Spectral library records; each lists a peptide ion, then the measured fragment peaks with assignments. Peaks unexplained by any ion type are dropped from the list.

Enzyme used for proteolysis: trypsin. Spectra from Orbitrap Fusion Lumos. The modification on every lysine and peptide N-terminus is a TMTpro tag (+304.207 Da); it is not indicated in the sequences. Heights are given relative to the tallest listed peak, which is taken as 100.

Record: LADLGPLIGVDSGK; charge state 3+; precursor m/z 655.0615
[183.15, 7%] (internal PL-28)
[203.07, 1%] (internal DS)
[211.14, 3%] (internal PL)
[268.16, 2%] (internal LGP)
[272.12, 1%] (internal GVD)
[305.21, 3%] (cleaved tag)
[346.70, 2%] (y4-18(2+))
[381.25, 2%] (internal LGPL)
[385.21, 2%] (internal IGVD)
[390.30, 2%] (a1)
[418.30, 6%] (b1)
[451.32, 9%] (y1)
[489.33, 5%] (b2)
[508.34, 24%] (y2)
[577.36, 1%] (y3-18)
[595.37, 26%] (y3)
[604.36, 27%] (b3)
[692.39, 4%] (y4-18)
[710.40, 36%] (y4)
[717.44, 14%] (b4)
[756.45, 7%] (b5-18)
[774.46, 100%] (b5)
[809.47, 7%] (y5)
[848.48, 3%] (y6-18)
[866.49, 25%] (y6)
[871.52, 3%] (b6)
[956.61, 6%] (a7)
[979.57, 3%] (y7)
[984.60, 25%] (b7)
[1097.68, 2%] (b8)
[1154.70, 2%] (b9)
Confidence in the match: 99%

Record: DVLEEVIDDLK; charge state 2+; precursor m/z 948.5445
[420.24, 69%] (b1)
[451.32, 66%] (y1)
[519.31, 63%] (b2)
[564.40, 100%] (y2)
[632.39, 50%] (b3)
[679.43, 40%] (y3)
[761.43, 50%] (b4)
[794.46, 68%] (y4)
[890.48, 78%] (b5)
[907.54, 30%] (y5)
[989.55, 81%] (b6)
[1264.69, 28%] (y8)
[1332.68, 61%] (b9)
Confidence in the match: 99%

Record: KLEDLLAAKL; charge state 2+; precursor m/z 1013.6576
[305.21, 24%] (cleaved tag)
[564.40, 41%] (y2)
[575.38, 6%] (internal AAK)
[604.38, 10%] (b5(2+))
[635.44, 34%] (y3)
[696.44, 17%] (b7(2+))
[706.48, 43%] (y4)
[709.52, 7%] (a1)
[731.96, 11%] (b8(2+))
[737.52, 64%] (b1)
[819.56, 14%] (y5)
[850.60, 17%] (b2)
[932.65, 34%] (y6)
[948.11, 100%] (b9(2+))
[979.64, 19%] (b3)
[1004.65, 17%] (precursor-18(2+))
[1047.67, 12%] (y7)
[1094.67, 80%] (b4)
[1158.71, 6%] (y8-18)
[1176.72, 17%] (y8)
[1207.75, 31%] (b5)
[1289.80, 21%] (y9)
[1292.85, 5%] (a6)
[1320.84, 54%] (b6)
[1391.87, 54%] (b7)
[1462.91, 32%] (b8)
Confidence in the match: 99%

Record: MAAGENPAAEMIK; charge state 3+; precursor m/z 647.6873
[169.10, 8%] (internal PA)
[201.09, 3%] (internal AE)
[212.10, 2%] (internal NP)
[240.13, 9%] (internal PAA)
[244.09, 2%] (internal EN)
[283.10, 2%] (internal GEN-18)
[301.11, 3%] (internal GEN)
[305.21, 6%] (cleaved tag)
[369.18, 11%] (internal PAAE)
[372.15, 2%] (internal AGEN)
[436.25, 7%] (b1)
[451.32, 69%] (y1)
[507.29, 12%] (b2)
[564.40, 45%] (y2)
[578.33, 24%] (b3)
[635.35, 16%] (b4)
[695.44, 22%] (y3)
[736.40, 5%] (a5)
[764.39, 32%] (b5)
[806.48, 2%] (y4-18)
[824.49, 16%] (y4)
[850.44, 6%] (a6)
[860.43, 3%] (b6-18)
[861.41, 4%] (b6-17)
[878.44, 100%] (b6)
[895.52, 16%] (y5)
[966.56, 2%] (y6)
[1046.52, 5%] (b8)
[1063.62, 1%] (y7)
[1246.61, 2%] (b10)
Confidence in the match: 99%